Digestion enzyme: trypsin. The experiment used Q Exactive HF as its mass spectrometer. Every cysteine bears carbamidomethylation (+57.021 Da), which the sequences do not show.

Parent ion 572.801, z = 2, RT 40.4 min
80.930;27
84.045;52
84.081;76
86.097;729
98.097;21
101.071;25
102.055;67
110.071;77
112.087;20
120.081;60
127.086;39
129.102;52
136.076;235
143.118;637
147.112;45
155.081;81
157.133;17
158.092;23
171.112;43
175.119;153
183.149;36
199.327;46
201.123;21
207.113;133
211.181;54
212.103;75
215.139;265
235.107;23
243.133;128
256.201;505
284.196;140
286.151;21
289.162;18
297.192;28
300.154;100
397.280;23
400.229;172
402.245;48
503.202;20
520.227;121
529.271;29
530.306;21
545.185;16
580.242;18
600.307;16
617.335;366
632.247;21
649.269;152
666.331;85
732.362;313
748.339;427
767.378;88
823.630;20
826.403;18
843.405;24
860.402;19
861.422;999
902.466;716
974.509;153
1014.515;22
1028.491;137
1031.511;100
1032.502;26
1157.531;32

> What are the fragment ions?
175.119 y1, 289.162 y2, 402.245 y3, 530.306 y4, 617.335 y5, 732.362 y6, 902.466 y8, 1031.511 y9, 243.133 b2, 300.154 b3, 158.092 y1-NH3, 600.307 y5-NH3, 215.139 a2, 84.045 immonium E-H2O, 86.097 immonium L/I, 101.071 immonium Q, 102.055 immonium E, 112.087 immonium R-NH3

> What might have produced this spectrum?
LEGLDSQLNR
Confidence: very strong
Likely co-fragmented peptide: AYGPGLEGGFTHEPQR, charge 3, m/z 572.61; its peaks: 235.107 b2, 400.229 y3, 529.271 y4, 666.331 y5, 767.378 y6, 1028.491 y9, 1157.531 y10